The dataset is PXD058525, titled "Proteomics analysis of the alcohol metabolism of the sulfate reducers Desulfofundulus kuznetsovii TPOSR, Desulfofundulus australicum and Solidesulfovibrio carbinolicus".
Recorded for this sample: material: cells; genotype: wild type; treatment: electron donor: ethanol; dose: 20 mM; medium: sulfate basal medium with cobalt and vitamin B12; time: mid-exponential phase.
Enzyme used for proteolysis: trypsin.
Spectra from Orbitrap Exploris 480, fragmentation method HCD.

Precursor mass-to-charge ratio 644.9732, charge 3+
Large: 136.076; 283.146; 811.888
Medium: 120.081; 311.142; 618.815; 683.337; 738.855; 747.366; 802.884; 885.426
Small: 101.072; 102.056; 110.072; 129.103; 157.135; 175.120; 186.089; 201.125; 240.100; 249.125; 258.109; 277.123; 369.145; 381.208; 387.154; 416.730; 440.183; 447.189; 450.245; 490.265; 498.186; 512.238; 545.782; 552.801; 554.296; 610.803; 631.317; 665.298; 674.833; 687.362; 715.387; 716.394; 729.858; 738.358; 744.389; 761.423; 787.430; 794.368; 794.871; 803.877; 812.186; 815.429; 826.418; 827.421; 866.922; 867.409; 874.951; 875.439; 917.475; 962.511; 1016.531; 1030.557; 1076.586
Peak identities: 101.07 is immonium Q | 102.06 is immonium E | 120.08 is immonium F | 136.08 is immonium Y | 175.12 is y1 | 240.10 is int. EQ-H2O | 258.11 is int. EQ | 283.15 is a2 | 311.14 is b2 | 369.15 is int. EQE-H2O | 381.21 is y6^2 | 387.15 is int. EQE | 416.73 is y7^2 | 440.18 is b3 | 490.27 is y8^2 | 545.78 is y9-NH3^2 | 554.30 is y9^2 | 618.82 is y10^2 | 674.83 is y11-NH3^2 | 683.34 is y11^2 | 687.36 is y5-NH3 | 738.36 is y12-H2O^2 | 738.86 is y12-NH3^2 | 744.39 is y6-NH3 | 747.37 is y12^2 | 761.42 is y6 | 802.88 is y13-H2O^2 | 811.89 is y13^2 | 815.43 is y7-NH3 | 885.43 is y14^2 | 962.51 is y8-NH3
Sequence: YFEQEEQFAGMLRER
Estimated confidence: 99%
Mods: none
Chemical formula: C85H125N23O27S
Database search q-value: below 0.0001
Source protein: Exopolyphosphatase (C3Y92_16750, A0A4P6HQ17)
Order not shown by the fragments: G10-E14